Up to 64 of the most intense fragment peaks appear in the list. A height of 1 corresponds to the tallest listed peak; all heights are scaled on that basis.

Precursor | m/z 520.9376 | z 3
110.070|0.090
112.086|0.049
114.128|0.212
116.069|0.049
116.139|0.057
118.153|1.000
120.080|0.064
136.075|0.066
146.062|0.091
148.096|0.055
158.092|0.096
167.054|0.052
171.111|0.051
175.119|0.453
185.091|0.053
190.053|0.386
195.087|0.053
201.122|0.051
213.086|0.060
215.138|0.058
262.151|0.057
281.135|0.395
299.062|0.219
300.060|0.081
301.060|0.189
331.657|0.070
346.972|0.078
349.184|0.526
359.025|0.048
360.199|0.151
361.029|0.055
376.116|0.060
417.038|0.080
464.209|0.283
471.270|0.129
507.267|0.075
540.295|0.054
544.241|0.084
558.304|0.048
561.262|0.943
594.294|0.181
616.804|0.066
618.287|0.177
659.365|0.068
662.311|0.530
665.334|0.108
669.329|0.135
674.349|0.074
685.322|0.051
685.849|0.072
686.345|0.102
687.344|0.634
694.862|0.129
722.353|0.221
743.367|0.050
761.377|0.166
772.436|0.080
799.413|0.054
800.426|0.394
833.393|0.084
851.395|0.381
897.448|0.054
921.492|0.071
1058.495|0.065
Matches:
1. [+32.0564]-IHGMSELVTPDSSR 90%
Modified residues: a deuterated dimethyl label on the N-terminus
Formula: C65H105[2H]4N19O23S
Theoretical neutral mass: 1559.7915 Da
Mass error: -0.4 ppm
Matched intensity: 61%
Bond coverage: 10 of 13
Neutral mass: 1559.791 Da
Residues the ladder does not order: I1-M4
Peak annotations:
y1 +R: 175.119
y2 +S: 262.151
y3 +S: 349.184
y4 +D: 464.209
y5 +P: 561.262
y5(2+): 281.135
y6 +T: 662.311
y6(2+): 331.657
y7 +V: 761.377
b4: 471.270
b5 +S: 558.304
b6 +E: 687.344
b7 +L: 800.426
y1-17: 158.092
y5-17: 544.241
y7-18: 743.367
b5-18: 540.295
b6-18: 669.329
a1: 118.153
a7: 772.436
int. PD-28: 185.091
int. HG: 195.087
int. VT: 201.122
int. PD: 213.086
imm. H: 110.070
imm. R-17: 112.086

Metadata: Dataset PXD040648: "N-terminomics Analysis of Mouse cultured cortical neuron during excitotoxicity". The sample analysed here came from Mus musculus. Conditions of this sample: strain: C57BL/6; material: primary cortical neurons (embryonic, 7 days in vitro); medium: neurobasal medium with B27; extract: N-terminal peptide enrichment (TAILS); fraction: fraction 1. Enzyme used for proteolysis: trypsin. Tandem mass spectra were obtained on LTQ Orbitrap by means of HCD fragmentation.